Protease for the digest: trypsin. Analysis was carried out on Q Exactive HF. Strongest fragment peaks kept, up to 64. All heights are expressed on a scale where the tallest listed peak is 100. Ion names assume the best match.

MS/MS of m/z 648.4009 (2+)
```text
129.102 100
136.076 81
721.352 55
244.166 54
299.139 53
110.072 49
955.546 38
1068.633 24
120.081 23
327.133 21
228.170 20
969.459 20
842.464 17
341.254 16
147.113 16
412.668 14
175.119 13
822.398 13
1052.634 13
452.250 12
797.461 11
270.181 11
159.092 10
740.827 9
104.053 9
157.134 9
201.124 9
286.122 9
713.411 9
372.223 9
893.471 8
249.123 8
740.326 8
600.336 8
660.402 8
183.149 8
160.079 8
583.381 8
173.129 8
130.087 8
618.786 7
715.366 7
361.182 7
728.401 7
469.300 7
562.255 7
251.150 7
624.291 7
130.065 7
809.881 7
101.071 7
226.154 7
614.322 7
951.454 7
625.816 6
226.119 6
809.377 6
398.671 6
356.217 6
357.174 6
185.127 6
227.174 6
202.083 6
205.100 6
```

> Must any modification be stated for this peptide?
None.

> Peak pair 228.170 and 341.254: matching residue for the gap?
Here the gap is 113.084, a match for leucine or isoleucine (L/I) with its residue mass of 113.084.

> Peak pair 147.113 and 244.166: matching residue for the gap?
Delta = 97.053; match: proline (P) (residue mass 97.053).

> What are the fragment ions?
| m/z | ion |
|---|---|
| 147.113 | y(1) |
| 244.166 | y(2) |
| 600.336 | y(5) |
| 842.464 | y(7) |
| 955.546 | y(8) |
| 1068.633 | y(9) |
| 228.170 | b(2) |
| 341.254 | b(3) |
| 583.381 | b(5) |
| 1052.634 | b(9) |
| 129.102 | y(1)-H2O |
| 130.087 | y(1)-NH3 |
| 226.154 | y(2)-H2O |
| 356.217 | internal-ILE |
| 357.174 | internal-LQD |
| 469.300 | internal-ILEI |
| 101.071 | immonium Q |

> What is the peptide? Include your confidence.
VKILEILQDPK
Estimated confidence: very high

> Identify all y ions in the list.
y1, y2, y5, y7, y8 and y9.

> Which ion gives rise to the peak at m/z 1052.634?
m/z 1052.634 is labelled b(9), which refers to the first 9 residues (VKILEILQD), charge 1+.

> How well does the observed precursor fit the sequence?
m/z calculated: 648.4003. Resulting error: +0.9 ppm.